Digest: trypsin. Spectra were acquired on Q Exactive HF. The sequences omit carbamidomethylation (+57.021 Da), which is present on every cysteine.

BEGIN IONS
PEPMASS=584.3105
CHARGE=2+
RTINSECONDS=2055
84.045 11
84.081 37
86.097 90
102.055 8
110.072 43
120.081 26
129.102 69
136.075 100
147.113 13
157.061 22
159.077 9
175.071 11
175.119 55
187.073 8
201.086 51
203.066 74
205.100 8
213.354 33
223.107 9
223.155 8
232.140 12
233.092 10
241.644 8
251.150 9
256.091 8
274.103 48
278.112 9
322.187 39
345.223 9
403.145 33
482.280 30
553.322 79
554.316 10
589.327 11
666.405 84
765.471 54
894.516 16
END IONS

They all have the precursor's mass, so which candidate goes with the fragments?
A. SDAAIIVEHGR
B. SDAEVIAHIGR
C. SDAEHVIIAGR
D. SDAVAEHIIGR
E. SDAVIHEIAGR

B; SDAEVIAHIGR. Per candidate, the matched b and y ions number 5 for A, 11 for B, 7 for C, 6 for D and 5 for E.

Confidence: 0.99
Matched peaks:
Imm-E-H2O: 84.045
Imm-L/I: 86.097
Imm-E: 102.055
Imm-H: 110.072
internal-DA-CO: 159.077
a2: 175.071
y1: 175.119
internal-DA: 187.073
internal-AE: 201.086
b2: 203.066
internal-HI-CO: 223.155
y2: 232.140
internal-HI: 251.150
b3-H2O: 256.091
b3: 274.103
internal-IAH: 322.187
y3: 345.223
b4: 403.145
y4: 482.280
y5: 553.322
y6: 666.405
y7: 765.471
y8: 894.516